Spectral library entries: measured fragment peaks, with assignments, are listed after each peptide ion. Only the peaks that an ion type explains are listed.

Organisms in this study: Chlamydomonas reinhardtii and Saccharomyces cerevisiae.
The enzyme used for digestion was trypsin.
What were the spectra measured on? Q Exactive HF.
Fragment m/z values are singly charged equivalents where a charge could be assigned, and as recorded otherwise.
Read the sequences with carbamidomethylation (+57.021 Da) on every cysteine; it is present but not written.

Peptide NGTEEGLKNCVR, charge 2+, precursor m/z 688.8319
172.072 [3] <b2>, 175.119 [17] <y1>,
255.108 [7] <b3-H2O>, 273.119 [4] <b3>,
384.149 [3] <b4-H2O>, 434.217 [3] <y3>,
488.254 [3] <y8^2>, 548.261 [13] <y4>,
552.778 [3] <y9^2>, 594.297 [3] <y10-H2O^2>,
676.357 [15] <y5>, 789.435 [3] <y6>,
846.461 [23] <y7>, 975.503 [18] <y8>,
1104.537 [13] <y9>, 1205.594 [6] <y10>,
1262.617 [13] <y11>, 1376.661 [100] <prec>
Match probability: 99%